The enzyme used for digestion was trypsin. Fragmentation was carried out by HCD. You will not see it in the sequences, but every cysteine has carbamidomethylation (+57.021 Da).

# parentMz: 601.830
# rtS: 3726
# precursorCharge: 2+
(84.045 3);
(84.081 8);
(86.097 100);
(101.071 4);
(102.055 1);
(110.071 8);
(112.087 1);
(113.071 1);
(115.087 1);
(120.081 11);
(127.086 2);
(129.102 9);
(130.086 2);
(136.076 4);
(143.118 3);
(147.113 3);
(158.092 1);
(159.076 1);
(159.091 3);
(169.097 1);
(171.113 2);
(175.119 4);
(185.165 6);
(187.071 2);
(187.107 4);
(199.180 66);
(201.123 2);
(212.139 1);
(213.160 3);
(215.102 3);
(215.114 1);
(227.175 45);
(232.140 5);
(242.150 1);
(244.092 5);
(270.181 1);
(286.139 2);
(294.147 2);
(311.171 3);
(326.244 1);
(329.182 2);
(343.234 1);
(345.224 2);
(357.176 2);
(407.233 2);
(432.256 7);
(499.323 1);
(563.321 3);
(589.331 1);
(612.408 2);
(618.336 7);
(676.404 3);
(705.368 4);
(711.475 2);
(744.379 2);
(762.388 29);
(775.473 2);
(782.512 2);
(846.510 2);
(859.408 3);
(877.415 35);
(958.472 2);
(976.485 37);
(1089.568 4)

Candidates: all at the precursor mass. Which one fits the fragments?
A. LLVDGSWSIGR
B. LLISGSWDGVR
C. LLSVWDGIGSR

It's A: LLVDGSWSIGR. Per candidate, the matched b and y ions number 12 for A, 4 for B and 5 for C.

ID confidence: good
Also possible: ILVDGSWSIGR (speculative)
Fragment annotation, assuming the first: 175.119 (y1); 232.140 (y2); 345.224 (y3); 432.256 (y4); 618.336 (y5); 705.368 (y6); 762.388 (y7); 877.415 (y8); 976.485 (y9); 1089.568 (y10); 227.175 (b2); 326.244 (b3); 158.092 (y1-NH3); 215.114 (y2-NH3); 744.379 (y7-H2O); 859.408 (y8-H2O); 958.472 (y9-H2O); 199.180 (a2); 143.118 (internal-IG-CO); 171.113 (internal-IG); 185.165 (internal-LV-CO); 187.107 (internal-VD-CO); 201.123 (internal-SI); 213.160 (internal-LV); 215.102 (internal-VD); 86.097 (Imm-L/I); 112.087 (Imm-R-NH3); 159.091 (Imm-W)